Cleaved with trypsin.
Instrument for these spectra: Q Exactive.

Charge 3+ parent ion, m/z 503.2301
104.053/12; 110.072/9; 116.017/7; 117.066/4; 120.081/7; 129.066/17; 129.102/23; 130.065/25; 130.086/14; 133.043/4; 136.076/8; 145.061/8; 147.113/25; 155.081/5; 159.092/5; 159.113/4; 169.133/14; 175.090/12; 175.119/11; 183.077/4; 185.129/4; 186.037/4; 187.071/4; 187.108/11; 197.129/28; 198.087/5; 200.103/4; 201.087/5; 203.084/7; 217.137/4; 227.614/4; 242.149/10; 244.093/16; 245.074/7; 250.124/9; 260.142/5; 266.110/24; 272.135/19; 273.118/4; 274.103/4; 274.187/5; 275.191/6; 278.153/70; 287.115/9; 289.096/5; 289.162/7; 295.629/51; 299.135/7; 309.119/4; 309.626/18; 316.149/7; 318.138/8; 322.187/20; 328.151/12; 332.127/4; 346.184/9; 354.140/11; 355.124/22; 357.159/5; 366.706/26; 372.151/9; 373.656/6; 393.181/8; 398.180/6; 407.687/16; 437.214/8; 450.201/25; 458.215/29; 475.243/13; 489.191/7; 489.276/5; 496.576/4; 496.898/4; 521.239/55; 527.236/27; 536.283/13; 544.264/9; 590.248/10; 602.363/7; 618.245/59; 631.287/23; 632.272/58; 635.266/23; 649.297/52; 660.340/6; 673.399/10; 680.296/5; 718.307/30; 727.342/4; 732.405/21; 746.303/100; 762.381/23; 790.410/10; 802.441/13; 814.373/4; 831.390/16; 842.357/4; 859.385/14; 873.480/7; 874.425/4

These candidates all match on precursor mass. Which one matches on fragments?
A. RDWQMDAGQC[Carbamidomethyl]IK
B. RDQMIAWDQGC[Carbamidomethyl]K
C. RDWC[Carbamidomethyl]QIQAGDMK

C. Compare the matched b and y ions: 3 for A, 2 for B and 14 for C.

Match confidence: 0.99
Assignments: 104.053 M immonium, 129.066 int AG, 129.102 y1-H2O, 130.086 y1-NH3, 133.043 C(cam) immonium, 147.113 y1, 159.092 W immonium, 200.103 int QA, 242.149 int QI, 244.093 int AGD, 260.142 y2-H2O, 272.135 b2, 278.153 y2, 289.096 int C[Carbamidomethyl]Q, 309.626 b4(2+), 316.149 y6-H2O(2+), 372.151 int QAGD, 373.656 b5(2+), 393.181 y3, 437.214 y8-NH3(2+), 450.201 y4, 458.215 b3, 521.239 y5, 590.248 a4, 618.245 b4, 631.287 y6-H2O, 632.272 y6-NH3, 649.297 y6, 718.307 a5, 746.303 b5, 762.381 y7, 831.390 a6, 842.357 b6-NH3, 859.385 b6